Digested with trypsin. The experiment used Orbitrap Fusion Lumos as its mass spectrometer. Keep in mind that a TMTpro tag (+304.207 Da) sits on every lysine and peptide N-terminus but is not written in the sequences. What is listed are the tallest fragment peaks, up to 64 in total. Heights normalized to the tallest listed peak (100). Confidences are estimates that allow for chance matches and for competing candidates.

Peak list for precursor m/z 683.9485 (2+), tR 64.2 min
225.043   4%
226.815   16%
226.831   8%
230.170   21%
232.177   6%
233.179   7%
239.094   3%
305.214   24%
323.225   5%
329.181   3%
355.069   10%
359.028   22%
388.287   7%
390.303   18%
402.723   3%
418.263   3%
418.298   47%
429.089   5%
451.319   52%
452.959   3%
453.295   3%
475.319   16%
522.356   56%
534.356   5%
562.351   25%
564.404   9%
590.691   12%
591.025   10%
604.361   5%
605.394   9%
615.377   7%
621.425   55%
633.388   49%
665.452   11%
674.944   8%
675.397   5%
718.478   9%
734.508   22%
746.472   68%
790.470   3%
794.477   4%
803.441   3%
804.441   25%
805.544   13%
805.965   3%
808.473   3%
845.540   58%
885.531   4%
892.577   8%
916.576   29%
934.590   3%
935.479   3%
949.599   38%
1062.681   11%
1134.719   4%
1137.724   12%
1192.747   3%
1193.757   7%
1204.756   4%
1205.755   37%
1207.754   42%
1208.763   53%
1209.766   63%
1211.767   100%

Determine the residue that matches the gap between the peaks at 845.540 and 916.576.
The two peaks differ by 71.036; this matches alanine (A), residue mass 71.037.

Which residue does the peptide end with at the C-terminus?
That is lysine (K).

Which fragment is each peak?
y1 451.32 | y2 522.36 | y3 621.43 | y4 734.51 | y5 805.54 | y6 892.58 | y7 949.60 | b1 418.30 | b2 475.32 | b3 562.35 | b4 633.39 | b5 746.47 | b6 845.54 | b7 916.58 | b4-H2O 615.38 | a1 390.30 | a3 534.36 | a4 605.39 | a5 718.48 | p-H2O++ 674.94 | internal GSAI 329.18 | intact tag 305.21

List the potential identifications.
LGSAIVAK, secure

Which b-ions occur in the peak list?
b1, b2, b3, b4, b5, b6 and b7.

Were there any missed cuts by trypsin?
There are none.

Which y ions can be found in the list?
y1, y2, y3, y4, y5, y6 and y7.

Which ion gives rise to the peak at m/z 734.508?
m/z 734.508 is identified as y4, representing the last 4 residues (IVAK), charge 1+.